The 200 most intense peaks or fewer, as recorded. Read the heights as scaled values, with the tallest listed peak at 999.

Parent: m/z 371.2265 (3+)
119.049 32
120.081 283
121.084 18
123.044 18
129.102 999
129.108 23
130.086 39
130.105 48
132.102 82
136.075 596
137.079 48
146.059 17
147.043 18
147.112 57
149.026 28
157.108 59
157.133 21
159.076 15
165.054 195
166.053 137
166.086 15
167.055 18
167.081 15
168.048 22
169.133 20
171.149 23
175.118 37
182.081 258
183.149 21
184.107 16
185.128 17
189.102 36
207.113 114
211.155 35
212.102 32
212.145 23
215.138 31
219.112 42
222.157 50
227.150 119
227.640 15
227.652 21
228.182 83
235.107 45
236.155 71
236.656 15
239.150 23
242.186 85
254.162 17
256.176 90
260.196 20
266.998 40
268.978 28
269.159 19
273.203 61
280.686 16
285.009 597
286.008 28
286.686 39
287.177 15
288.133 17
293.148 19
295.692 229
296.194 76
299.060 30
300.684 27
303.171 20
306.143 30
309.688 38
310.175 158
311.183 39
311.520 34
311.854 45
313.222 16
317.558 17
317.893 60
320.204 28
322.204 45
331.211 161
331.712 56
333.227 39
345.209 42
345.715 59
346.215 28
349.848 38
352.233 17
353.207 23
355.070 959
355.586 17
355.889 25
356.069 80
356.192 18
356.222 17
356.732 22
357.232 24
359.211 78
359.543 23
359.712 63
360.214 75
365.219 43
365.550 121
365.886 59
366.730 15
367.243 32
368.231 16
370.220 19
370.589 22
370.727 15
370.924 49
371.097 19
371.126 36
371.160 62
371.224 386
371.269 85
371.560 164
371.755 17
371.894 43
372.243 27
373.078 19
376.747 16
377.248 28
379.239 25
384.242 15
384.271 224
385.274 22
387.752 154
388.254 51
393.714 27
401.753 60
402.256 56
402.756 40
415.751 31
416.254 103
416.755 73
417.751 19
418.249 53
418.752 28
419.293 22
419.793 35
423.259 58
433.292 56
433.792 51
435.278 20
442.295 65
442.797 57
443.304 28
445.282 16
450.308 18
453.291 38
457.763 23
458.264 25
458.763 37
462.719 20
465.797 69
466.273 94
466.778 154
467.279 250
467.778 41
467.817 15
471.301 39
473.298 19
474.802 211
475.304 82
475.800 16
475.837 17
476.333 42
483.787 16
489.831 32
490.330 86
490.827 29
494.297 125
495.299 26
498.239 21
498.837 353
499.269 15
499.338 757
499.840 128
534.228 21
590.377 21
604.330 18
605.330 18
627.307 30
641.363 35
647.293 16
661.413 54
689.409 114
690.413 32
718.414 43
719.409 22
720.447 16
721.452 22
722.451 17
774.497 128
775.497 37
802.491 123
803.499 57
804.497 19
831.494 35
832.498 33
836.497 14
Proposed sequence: RVKSFALKY
Estimated probability: 99%
Modified residues: none
Monoisotopic mass: 1110.6550 Da
Precursor error: +2.4 ppm
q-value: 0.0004
Neutral mass: 1110.658 Da
Residues the ladder does not order: R1-V2
Fragment matches:
120.081	b2-NH3^2
136.075	imm Y
137.079	imm Y iso1
182.081	y1
227.150	b4-H2O^2
227.640	b4-NH3^2
227.652	b4-H2O^2 iso1
228.182	a2
236.155	b4^2
236.656	b4^2 iso1
239.150	b2-NH3
256.176	b2
288.133	int SFA-H2O
293.148	y2-NH3
300.684	b5-H2O^2
306.143	int SFA
309.688	b5^2
310.175	y2
313.222	int ALK
345.209	b6^2
356.192	y6-NH3^2
365.219	p-H2O^3
365.550	p-NH3^3
365.886	p-NH3^3 iso1
367.243	b3-NH3
371.224	p^3
371.560	p^3 iso1
371.894	p^3 iso2
384.271	b3
385.274	b3 iso1
401.753	b7^2
402.256	b7^2 iso1
402.756	b7^2 iso2
423.259	y3
453.291	b4-H2O
465.797	b8^2
471.301	b4
494.297	y4
495.299	y4 iso1
641.363	y5
661.413	a6
689.409	b6
690.413	b6 iso1
774.497	a7
775.497	a7 iso1
802.491	b7
803.499	b7 iso1
804.497	b7 iso2

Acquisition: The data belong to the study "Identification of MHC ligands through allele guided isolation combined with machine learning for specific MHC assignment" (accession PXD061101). The sample was taken from Homo sapiens. The sample: strain: LP-1; material: cell line MHC class I immunopeptides; extract: 50% acetonitrile C18 elution. These peptides were analyzed without prior protease digestion. Precursors were fragmented using HCD; instrument: Q Exactive.